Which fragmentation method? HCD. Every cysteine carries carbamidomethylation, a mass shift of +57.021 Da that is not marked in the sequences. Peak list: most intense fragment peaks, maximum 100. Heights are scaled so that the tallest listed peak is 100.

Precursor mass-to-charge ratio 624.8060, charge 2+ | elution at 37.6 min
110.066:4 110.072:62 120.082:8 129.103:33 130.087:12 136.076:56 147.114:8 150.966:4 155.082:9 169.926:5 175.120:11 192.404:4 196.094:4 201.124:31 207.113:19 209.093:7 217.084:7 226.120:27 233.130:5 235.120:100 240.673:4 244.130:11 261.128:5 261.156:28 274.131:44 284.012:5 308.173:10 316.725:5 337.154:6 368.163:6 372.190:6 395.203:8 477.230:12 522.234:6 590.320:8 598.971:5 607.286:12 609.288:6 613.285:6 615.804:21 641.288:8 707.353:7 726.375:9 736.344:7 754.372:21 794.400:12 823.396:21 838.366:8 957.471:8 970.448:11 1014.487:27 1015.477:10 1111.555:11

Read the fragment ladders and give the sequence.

A neutral mass of 1247.597 Da follows from the precursor at m/z 624.8060 with charge 2+.

Take water plus a proton (19.018) as the start and read the y series from the C-terminus:
y1 147.114: +128.096 = K
y2 261.156: +114.042 = N
y4 477.230: +216.074 = a mass that would fit D + T, or E + S
y5 590.320: +113.090 = L/I
y7 794.400: +204.080 = a mass that would fit F + G
y8 957.471: +163.071 = Y
y9 1014.487: +57.016 = G
y10 1111.555: +97.068 = P
From the last y ion up to MH+: 137.05 = H

Reading, N- to C-terminus: HPGY[gap 204.080]L[gap 216.074]NK (unresolved stretches are given as masses). Read L as L or I.

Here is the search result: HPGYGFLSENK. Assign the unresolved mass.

204.080 Da is GF, whose residues add up to 204.090.
216.074 Da is SE, whose residues add up to 216.075.
Total: 1247.593 Da calculated, 1247.597 Da from the precursor.

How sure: confident
Assigned peaks: {"imm. H": 110.072, "imm. F": 120.082, "y1-H2O": 129.103, "y1-NH3": 130.087, "imm. Y": 136.076, "y1": 147.114, "internal-PG": 155.082, "internal-LS": 201.124, "internal-SE": 217.084, "b2": 235.120, "y2-NH3": 244.130, "y2": 261.156, "b3-H2O": 274.131, "internal-YGF": 368.163, "y3-H2O": 372.190, "y4": 477.230, "internal-PGYGF": 522.234, "y5": 590.320, "prec-H2O(2+)": 615.804, "b6-H2O": 641.288, "b7-H2O": 754.372, "y7": 794.400, "y8": 957.471, "b9-H2O": 970.448, "y9": 1014.487, "y10": 1111.555}